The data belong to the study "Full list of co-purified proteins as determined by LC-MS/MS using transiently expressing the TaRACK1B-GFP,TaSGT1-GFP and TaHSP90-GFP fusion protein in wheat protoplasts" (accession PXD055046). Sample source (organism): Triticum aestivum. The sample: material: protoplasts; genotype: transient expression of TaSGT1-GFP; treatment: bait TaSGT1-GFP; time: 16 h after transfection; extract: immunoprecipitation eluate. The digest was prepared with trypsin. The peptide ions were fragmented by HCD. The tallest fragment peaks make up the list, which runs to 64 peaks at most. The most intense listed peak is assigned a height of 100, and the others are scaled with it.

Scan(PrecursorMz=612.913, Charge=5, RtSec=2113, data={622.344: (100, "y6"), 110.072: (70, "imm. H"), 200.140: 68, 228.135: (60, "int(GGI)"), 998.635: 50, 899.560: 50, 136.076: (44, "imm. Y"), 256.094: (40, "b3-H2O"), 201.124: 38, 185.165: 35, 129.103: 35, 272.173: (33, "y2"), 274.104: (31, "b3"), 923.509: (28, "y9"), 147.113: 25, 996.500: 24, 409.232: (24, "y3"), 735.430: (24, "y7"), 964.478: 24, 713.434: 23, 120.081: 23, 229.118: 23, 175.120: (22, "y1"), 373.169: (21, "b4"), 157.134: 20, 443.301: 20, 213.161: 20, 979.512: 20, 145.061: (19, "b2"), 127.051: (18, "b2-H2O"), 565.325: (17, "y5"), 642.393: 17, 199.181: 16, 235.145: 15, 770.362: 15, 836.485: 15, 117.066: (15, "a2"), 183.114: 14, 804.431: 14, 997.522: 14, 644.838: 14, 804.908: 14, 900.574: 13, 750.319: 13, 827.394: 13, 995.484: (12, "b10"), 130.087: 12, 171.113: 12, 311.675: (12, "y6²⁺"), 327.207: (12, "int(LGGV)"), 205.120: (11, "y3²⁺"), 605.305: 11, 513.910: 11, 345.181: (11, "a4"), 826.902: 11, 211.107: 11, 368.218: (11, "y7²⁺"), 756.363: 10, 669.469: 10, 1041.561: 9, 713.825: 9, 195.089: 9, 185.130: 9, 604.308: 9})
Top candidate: GSEVILGHDSHIHVYEHGGISTLGGVHPR (90%)
Molecular formula: C134H206N42O41; Calculated mass: 3059.5326 Da; Intensity explained: 44%